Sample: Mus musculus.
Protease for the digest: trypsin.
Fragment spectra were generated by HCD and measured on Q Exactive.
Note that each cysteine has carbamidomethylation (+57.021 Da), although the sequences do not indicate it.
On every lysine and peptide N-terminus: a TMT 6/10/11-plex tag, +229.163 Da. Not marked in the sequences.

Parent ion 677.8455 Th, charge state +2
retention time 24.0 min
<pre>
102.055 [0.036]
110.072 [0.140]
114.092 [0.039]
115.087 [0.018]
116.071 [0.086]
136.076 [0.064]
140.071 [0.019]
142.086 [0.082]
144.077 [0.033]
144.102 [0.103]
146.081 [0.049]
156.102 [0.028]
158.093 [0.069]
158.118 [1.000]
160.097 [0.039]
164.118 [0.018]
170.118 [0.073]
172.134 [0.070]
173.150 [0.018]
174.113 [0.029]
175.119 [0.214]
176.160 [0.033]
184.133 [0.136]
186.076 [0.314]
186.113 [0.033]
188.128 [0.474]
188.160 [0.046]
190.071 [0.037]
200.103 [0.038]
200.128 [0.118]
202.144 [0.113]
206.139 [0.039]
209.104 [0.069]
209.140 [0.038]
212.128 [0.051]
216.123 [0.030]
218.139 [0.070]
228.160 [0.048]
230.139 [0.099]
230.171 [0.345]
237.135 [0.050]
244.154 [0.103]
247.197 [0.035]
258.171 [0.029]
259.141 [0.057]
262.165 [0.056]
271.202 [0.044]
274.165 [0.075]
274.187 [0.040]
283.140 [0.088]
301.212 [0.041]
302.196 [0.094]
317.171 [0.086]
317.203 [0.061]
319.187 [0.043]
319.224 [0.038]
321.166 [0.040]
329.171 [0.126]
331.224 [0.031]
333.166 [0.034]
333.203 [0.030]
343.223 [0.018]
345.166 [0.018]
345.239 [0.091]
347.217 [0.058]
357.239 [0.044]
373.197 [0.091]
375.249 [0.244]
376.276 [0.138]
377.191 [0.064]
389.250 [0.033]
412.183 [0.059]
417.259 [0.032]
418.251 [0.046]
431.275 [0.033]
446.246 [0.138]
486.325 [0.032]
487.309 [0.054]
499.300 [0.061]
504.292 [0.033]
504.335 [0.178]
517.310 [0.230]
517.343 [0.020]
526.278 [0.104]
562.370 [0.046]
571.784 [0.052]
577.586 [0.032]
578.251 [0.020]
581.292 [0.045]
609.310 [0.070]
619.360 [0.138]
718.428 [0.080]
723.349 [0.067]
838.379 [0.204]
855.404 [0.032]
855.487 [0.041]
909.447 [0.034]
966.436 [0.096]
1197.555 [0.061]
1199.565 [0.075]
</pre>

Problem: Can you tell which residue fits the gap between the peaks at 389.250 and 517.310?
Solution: The residue matching the gap of 128.060 is glutamine (Q), residue mass 128.059.

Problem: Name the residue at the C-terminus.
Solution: Arginine (R)

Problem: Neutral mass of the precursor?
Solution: 1353.676 Da, found by subtracting 1.00728 from the m/z and multiplying the difference by 2.

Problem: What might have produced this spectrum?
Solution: SEYNDQLTR, 0.99

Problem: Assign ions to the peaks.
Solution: y1 +R 175.119; y3 +LT 389.250; y4 +Q 517.310; y7 +YND 909.447; b1 +S 317.203; b2 +E 446.246; b3 +Y 609.310; b4 +N 723.349; b5 +D 838.379; b6 +Q 966.436; y1-NH3 158.093; y2-NH3 259.141; y4-H2O 499.300; a2 418.251; immonium E 102.055; immonium Y 136.076; intact tag 230.171